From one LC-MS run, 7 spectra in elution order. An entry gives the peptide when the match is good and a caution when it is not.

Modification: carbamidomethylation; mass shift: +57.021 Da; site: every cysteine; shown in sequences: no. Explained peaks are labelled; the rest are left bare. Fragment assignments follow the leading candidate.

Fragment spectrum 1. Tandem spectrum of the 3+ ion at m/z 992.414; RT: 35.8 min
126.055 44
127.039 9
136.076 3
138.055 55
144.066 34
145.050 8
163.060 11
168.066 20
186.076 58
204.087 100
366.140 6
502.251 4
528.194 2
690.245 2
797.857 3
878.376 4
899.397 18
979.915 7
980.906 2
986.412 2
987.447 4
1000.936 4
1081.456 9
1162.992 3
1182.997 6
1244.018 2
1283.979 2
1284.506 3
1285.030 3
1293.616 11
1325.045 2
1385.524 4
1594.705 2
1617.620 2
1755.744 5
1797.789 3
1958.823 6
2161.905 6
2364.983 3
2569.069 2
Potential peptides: not identified

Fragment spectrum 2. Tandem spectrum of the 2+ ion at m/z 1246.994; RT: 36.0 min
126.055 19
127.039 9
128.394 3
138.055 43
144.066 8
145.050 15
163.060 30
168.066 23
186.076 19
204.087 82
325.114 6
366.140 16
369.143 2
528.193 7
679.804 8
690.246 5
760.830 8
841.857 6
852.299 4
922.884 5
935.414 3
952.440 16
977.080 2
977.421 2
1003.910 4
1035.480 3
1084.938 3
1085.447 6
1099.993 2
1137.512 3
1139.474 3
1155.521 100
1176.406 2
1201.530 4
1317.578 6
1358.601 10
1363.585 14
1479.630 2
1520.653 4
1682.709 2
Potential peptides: unknown

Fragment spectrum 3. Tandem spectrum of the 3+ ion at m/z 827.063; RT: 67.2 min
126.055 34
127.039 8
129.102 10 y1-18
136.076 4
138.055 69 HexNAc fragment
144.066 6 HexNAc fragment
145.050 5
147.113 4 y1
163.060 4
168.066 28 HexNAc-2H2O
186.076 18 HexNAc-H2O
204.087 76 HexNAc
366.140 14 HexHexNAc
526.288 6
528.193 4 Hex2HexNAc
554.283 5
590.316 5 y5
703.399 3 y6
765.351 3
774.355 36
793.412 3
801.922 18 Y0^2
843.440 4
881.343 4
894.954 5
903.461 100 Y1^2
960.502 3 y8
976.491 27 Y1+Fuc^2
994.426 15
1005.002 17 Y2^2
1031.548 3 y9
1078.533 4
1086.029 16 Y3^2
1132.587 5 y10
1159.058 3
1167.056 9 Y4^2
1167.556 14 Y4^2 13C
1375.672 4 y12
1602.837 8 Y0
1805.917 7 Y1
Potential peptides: {"KVNETAEQLSNLEK plus an N-glycan near 876 Da; its composition is open": 0.90}

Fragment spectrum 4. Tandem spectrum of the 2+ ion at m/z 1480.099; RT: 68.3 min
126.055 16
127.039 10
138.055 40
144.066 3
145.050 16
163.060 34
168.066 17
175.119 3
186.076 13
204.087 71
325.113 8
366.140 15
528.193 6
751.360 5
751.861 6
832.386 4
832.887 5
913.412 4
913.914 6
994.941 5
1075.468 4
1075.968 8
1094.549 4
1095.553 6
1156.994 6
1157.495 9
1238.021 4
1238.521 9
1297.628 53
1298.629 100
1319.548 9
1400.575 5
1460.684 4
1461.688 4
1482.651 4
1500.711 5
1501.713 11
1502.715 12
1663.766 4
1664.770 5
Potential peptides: no confident match

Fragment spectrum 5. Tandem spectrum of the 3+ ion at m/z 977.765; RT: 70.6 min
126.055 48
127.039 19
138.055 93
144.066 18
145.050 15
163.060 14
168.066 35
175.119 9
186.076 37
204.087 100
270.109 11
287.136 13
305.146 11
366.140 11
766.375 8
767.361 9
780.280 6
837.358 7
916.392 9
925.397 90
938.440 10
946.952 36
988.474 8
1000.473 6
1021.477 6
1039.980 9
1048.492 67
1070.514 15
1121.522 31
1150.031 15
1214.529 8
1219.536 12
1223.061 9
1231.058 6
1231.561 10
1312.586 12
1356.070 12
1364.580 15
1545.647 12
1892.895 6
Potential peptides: unassigned

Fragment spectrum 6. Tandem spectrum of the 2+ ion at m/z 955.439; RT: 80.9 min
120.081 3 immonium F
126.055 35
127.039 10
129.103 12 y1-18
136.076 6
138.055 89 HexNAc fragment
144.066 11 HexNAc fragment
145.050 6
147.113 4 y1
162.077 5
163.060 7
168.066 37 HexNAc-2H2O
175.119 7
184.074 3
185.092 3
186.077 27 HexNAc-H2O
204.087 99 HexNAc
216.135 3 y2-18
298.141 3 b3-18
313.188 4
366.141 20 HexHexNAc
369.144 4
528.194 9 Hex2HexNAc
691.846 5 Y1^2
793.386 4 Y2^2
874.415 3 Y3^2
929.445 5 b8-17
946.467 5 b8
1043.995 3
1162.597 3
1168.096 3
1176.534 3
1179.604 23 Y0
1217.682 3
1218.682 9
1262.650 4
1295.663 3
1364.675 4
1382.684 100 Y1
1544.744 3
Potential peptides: {"DSIQFQN(HexNAc2Hex2)LSK": 0.90}
Calculated mass: 1908.8575 Da
Explained intensity: 78%
Backbone bonds with an ion: 2 of 9

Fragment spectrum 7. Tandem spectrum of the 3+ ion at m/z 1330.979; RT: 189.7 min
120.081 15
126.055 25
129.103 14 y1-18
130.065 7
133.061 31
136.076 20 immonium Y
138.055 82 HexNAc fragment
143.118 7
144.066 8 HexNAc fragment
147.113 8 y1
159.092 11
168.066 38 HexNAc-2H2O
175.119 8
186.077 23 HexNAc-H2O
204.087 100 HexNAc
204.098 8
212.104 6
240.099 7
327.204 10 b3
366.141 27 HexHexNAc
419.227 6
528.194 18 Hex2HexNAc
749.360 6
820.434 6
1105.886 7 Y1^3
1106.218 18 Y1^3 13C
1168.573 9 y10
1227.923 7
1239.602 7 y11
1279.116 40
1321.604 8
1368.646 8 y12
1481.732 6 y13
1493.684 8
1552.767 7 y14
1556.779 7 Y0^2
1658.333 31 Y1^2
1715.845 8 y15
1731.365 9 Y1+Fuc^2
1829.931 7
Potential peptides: {"VVQVTNDTEQAVIYALEAGYTHIDTAYK plus an N-glycan near 876 Da; its composition is open, taking the precursor as the M+2 isotope peak": 0.90}

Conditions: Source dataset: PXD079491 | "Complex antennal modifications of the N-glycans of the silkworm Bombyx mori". organism=Bombyx mori. Conditions of this sample: extract: HILIC glycopeptide enrichment, trypsin in-solution digest. For digestion, trypsin was used. Mass spectrometer Q Exactive HF, fragmentation HCD.